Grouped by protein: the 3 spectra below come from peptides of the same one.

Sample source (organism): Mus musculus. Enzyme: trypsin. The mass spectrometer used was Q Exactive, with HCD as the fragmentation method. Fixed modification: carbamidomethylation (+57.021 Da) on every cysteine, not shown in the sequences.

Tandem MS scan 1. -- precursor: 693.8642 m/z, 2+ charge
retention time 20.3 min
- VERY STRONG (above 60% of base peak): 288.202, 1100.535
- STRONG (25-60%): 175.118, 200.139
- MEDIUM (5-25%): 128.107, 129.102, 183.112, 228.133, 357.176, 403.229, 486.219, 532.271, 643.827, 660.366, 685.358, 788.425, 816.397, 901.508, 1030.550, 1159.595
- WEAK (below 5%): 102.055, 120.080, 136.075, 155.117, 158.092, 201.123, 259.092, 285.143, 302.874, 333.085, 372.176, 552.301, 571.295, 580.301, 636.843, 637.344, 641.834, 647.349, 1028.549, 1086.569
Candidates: {"NLEELQKEIDR": "high"}
Peak labels: 175.118 (y1), 403.229 (y3), 532.271 (y4), 660.366 (y5), 788.425 (y6), 901.508 (y7), 1030.550 (y8), 1159.595 (y9), 580.301 (y9²⁺), 636.843 (y10²⁺), 228.133 (b2), 357.176 (b3), 486.219 (b4), 158.092 (y1-NH3), 571.295 (y9-H2O²⁺), 200.139 (a2), 259.092 (int. EE), 372.176 (int. LEE), 102.055 (imm(E)), 637.344 (y10²⁺+i)

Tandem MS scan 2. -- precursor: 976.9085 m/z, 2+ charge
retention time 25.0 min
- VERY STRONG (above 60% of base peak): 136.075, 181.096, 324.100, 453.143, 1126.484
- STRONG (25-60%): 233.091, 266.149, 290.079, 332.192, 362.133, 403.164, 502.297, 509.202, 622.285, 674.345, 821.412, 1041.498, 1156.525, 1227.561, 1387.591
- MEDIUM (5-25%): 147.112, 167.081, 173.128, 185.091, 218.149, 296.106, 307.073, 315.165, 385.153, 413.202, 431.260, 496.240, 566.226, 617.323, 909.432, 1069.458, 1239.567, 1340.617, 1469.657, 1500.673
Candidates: {"YCELCADGYFGDAVNAK": "high"}
Peak labels: 147.112 (y1), 218.149 (y2), 332.192 (y3), 431.260 (y4), 502.297 (y5), 617.323 (y6), 674.345 (y7), 821.412 (y8), 1041.498 (y10), 1156.525 (y11), 1227.561 (y12), 1387.591 (y13), 1500.673 (y14), 324.100 (b2), 453.143 (b3), 566.226 (b4), 315.165 (y3-NH3), 296.106 (a2), 290.079 (int. CE), 385.153 (int. CEL-H2O), 403.164 (int. CEL), 136.075 (imm(Y))
Probable second peptide in the scan: SLPSVETLGCTSVICSDK (2+), giving 509.202 (y4), 622.285 (y5), 909.432 (y8), 1069.458 (y9), 1126.484 (y10), 1239.567 (y11), 1340.617 (y12), 1469.657 (y13)

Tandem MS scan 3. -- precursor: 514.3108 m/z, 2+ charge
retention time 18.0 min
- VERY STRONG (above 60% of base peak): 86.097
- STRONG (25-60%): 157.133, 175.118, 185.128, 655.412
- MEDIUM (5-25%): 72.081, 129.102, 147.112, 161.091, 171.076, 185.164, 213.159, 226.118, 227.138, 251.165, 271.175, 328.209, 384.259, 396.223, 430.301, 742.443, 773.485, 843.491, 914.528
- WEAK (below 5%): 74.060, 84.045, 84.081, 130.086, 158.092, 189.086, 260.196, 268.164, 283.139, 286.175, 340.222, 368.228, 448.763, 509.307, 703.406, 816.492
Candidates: {"LATSPQGLLK": "high"}
Peak labels: 147.112 (y1), 260.196 (y2), 430.301 (y4), 655.412 (y6), 328.209 (y6²⁺), 742.443 (y7), 843.491 (y8), 914.528 (y9), 185.128 (b2), 286.175 (b3), 129.102 (y1-H2O), 130.086 (y1-NH3), 448.763 (y9-H2O²⁺), 268.164 (b3-H2O), 157.133 (a2), 161.091 (int. TS-CO), 171.076 (int. TS-H2O), 189.086 (int. TS), 226.118 (int. PQ), 283.139 (int. PQG), 396.223 (int. PQGL), 509.307 (int. PQGLL), 74.060 (imm(T)), 84.045 (imm(Q-NH3)), 84.081 (imm(K-NH3)), 86.097 (imm(L/I))

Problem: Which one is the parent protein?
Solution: Laminin subunit alpha-2 (Lama2, Q60675).